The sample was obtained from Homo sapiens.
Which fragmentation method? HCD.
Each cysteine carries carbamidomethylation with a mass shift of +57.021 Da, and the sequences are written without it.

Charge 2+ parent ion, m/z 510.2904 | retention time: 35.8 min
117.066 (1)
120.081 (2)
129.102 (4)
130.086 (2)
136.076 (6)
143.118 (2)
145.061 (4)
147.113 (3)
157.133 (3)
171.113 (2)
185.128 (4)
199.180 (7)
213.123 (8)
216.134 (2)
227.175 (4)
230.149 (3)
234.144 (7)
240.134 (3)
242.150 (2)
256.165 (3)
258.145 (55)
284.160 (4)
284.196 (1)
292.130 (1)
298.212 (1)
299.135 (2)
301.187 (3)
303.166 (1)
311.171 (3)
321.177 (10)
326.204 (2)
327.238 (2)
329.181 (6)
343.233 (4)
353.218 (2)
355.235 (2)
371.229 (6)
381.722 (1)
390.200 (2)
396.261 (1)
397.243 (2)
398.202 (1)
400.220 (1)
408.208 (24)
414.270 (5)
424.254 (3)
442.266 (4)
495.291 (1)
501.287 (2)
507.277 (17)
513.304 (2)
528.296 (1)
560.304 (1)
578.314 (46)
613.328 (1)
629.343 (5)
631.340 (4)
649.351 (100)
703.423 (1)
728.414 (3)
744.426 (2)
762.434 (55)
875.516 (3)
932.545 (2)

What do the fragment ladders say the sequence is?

In neutral form, the 2+ precursor at m/z 510.2904 has a mass of 1018.566 Da.

The y-ion series, read from the C-terminus, with a start of 19.018 (water plus a proton):
y1 147.113: +128.095 = K
y2 234.144: +87.031 = S
y3 321.177: +87.033 = S
y4 408.208: +87.031 = S
y5 507.277: +99.069 = V
y6 578.314: +71.037 = A
y7 649.351: +71.037 = A
y8 762.434: +113.083 = L/I
y9 875.516: +113.082 = L/I
y10 932.545: +57.029 = G
Final y -> MH+: 87.03 = S

We read the b series from the N-terminus, starting from a proton (1.007):
b2 145.061: +144.054 = a mass that would fit G + S
b3 258.145: +113.084 = L/I
b4 371.229: +113.084 = L/I
b5 442.266: +71.037 = A
b6 513.304: +71.038 = A

Sequence matched: SGLLAAVSSSK (theoretical mass 1018.566 Da). The masses do not tell L from I, so that choice is not read from the ladders.

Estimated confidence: 99%
Peaks accounted for:
117.066,a2
129.102,y1-H2O
130.086,y1-NH3
143.118,GL-CO internal
145.061,b2
147.113,y1
157.133,LA-CO internal
171.113,GL internal
185.128,LA internal
199.180,LL-CO internal
216.134,y2-H2O
227.175,LL internal
230.149,a3
234.144,y2
240.134,b3-H2O
242.150,AAV internal
256.165,LAA internal
258.145,b3
284.196,GLL internal
298.212,LLA internal
303.166,y3-H2O
321.177,y3
329.181,AAVS internal
343.233,a4
353.218,b4-H2O
355.235,GLLA internal
371.229,b4
381.722,y8 2+
390.200,y4-H2O
408.208,y4
414.270,a5
424.254,b5-H2O
442.266,b5
495.291,b6-H2O
501.287,p-H2O 2+
507.277,y5
513.304,b6
560.304,y6-H2O
578.314,y6
631.340,y7-H2O
649.351,y7
744.426,y8-H2O
762.434,y8
875.516,y9
932.545,y10